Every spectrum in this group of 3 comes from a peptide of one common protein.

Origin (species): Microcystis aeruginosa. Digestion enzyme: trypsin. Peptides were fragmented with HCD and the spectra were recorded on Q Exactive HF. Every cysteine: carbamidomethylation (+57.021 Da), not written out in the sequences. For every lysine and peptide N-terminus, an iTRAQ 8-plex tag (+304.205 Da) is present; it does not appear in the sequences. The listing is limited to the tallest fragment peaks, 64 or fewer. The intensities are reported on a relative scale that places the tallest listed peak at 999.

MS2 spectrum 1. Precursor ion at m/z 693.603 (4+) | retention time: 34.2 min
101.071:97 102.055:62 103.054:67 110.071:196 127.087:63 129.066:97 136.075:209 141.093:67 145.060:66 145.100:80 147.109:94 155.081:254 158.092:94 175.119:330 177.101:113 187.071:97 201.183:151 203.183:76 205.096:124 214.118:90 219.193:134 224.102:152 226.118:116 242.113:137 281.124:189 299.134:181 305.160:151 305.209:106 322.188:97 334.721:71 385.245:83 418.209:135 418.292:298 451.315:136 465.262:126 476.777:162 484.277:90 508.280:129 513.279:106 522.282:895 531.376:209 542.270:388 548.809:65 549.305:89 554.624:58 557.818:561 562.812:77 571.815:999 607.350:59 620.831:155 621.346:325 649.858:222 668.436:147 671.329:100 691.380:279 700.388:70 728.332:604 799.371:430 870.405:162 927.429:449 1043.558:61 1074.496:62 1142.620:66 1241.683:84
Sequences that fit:
1. LLHTCNVVGTPGSGFGAAGEGYFR	99%
Peak labels: 175.119 -> y1, 322.188 -> y2, 542.270 -> y4, 728.332 -> y6, 799.371 -> y7, 870.405 -> y8, 927.429 -> y9, 1074.496 -> y10, 418.292 -> b1, 531.376 -> b2, 668.436 -> b3, 334.721 -> b3++, 385.245 -> b4++, 465.262 -> b5++, 1043.558 -> b6, 522.282 -> b6++, 1142.620 -> b7, 571.815 -> b7++, 1241.683 -> b8, 621.346 -> b8++, 649.858 -> b9++, 700.388 -> b10++, 158.092 -> y1-NH3, 305.160 -> y2-NH3, 513.279 -> b6-H2O++, 562.812 -> b7-H2O++, 691.380 -> b10-H2O++, 101.071 -> int(GA-CO), 127.087 -> int(PG-CO), 129.066 -> int(GA), 145.060 -> int(GS), 155.081 -> int(PG), 177.101 -> int(GF-CO), 187.071 -> int(GE), 205.096 -> int(GF), 214.118 -> int(NV), 224.102 -> int(PGS-H2O), 242.113 -> int(PGS), 299.134 -> int(PGSG), 102.055 -> immonium E, 110.071 -> immonium H, 136.075 -> immonium Y, 305.209 -> tag ion

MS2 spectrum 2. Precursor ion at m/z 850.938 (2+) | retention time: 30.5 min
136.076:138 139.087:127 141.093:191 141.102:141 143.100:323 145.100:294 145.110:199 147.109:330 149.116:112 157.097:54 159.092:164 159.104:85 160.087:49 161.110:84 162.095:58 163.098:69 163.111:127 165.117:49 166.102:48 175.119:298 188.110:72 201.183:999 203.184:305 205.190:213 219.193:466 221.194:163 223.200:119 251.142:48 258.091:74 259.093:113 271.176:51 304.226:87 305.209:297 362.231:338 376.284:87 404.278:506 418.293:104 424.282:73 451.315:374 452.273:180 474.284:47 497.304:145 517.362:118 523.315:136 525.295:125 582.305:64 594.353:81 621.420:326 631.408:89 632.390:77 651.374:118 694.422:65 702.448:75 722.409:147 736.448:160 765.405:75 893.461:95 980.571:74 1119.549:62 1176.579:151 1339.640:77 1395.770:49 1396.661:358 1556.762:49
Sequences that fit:
1. GYGPEQGYAWLR	99%
Peak labels: 175.119 -> y1, 474.284 -> y3, 765.405 -> y6, 893.461 -> y7, 1119.549 -> y9, 1176.579 -> y10, 1339.640 -> y11, 362.231 -> b1, 525.295 -> b2, 271.176 -> y2-NH3, 1396.661 -> b10-NH3, 497.304 -> a2, 136.076 -> immonium Y, 159.092 -> immonium W, 305.209 -> tag ion

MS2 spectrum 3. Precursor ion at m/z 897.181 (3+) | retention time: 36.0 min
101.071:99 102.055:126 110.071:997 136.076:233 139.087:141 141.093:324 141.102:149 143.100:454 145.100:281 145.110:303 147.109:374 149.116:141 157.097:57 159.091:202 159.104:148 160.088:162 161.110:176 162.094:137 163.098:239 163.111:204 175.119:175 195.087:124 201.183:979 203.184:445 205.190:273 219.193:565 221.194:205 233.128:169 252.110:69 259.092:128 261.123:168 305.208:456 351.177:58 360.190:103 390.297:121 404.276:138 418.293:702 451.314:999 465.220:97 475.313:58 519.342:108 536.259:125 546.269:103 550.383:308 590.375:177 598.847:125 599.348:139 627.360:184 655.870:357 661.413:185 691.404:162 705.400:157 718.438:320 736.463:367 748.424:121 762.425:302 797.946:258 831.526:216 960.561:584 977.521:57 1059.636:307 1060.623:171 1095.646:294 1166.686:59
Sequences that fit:
1. LTAAGLEVHGGVNAPYVWVK	99%
Peak labels: 451.314 -> y1, 550.383 -> y2, 736.463 -> y3, 1095.646 -> y6, 1166.686 -> y7, 418.293 -> b1, 519.342 -> b2, 590.375 -> b3, 661.413 -> b4, 718.438 -> b5, 831.526 -> b6, 960.561 -> b7, 1059.636 -> b8, 598.847 -> b9++, 627.360 -> b10++, 655.870 -> b11++, 705.400 -> b12++, 762.425 -> b13++, 797.946 -> b14++, 977.521 -> b17++, 390.297 -> a1, 157.097 -> int(GV), 195.087 -> int(HG), 233.128 -> int(PY-CO), 252.110 -> int(HGG), 261.123 -> int(PY), 351.177 -> int(VHGG), 360.190 -> int(PYV), 546.269 -> int(PYVW), 102.055 -> immonium E, 110.071 -> immonium H, 136.076 -> immonium Y, 159.091 -> immonium W, 599.348 -> b9++ M+1

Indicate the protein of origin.
LL-diaminopimelate aminotransferase (dapL, B0JUM0).

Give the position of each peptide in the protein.
GYGPEQGYAWLR (71-82), LTAAGLEVHGGVNAPYVWVK (332-351), LLHTCNVVGTPGSGFGAAGEGYFR (365-388).

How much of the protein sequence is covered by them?
Covered: 56 of 411 residues = 14%.